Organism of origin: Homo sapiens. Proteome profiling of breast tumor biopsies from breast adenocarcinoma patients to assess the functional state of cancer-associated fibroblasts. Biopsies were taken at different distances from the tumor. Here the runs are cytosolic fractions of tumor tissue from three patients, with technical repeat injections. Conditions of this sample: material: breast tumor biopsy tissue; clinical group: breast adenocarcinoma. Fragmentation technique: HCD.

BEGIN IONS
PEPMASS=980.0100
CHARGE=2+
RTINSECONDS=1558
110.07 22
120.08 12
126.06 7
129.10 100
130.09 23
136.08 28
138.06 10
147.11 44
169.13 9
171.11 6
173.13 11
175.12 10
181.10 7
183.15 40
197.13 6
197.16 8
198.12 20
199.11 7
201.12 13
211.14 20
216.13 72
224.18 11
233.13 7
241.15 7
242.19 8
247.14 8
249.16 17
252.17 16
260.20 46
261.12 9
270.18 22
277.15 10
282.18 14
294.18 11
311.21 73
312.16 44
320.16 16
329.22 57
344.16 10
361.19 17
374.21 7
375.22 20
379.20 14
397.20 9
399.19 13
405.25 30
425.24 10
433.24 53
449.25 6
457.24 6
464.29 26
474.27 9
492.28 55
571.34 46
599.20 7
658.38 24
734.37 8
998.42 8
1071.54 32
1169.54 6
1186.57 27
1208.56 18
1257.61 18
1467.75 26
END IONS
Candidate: SKLYPIAN[Deamidated]GNNQSPVDIK
Estimated confidence: 95%
Chemical formula: C86H139N23O29 | Calculated monoisotopic mass: 1958.0109 Da | Mass error: -2.8 ppm | Backbone bonds with an ion: 11 of 17 | Protein match: Carbonic anhydrase 1 (CA1, P00915) | Location: 18-35 | Taxon: Homo sapiens | Neutral mass: 1958.005 Da
Peaks accounted for:
129.10  y1-H2O
130.09  y1-NH3
136.08  imm Y
147.11  y1
169.13  internal PV-CO
183.15  internal PI-CO
197.13  internal PV
198.12  b2-H2O
199.11  b2-NH3
211.14  internal PI
216.13  b2
233.13  internal YP-CO
242.19  y2-H2O
249.16  internal LY-CO
260.20  y2
261.12  internal YP
277.15  internal LY
282.18  internal PIA
311.21  b3-H2O
312.16  internal PVD
329.22  b3
374.21  internal LYP
375.22  y3
399.19  internal SPVD
405.25  internal KLY
425.24  internal PVDI
464.29  a4
474.27  b4-H2O
492.28  b4
571.34  y5
658.38  y6
734.37  y14++
1071.54  y10
1169.54  y11-NH3
1186.57  y11
1257.61  y12
1467.75  y14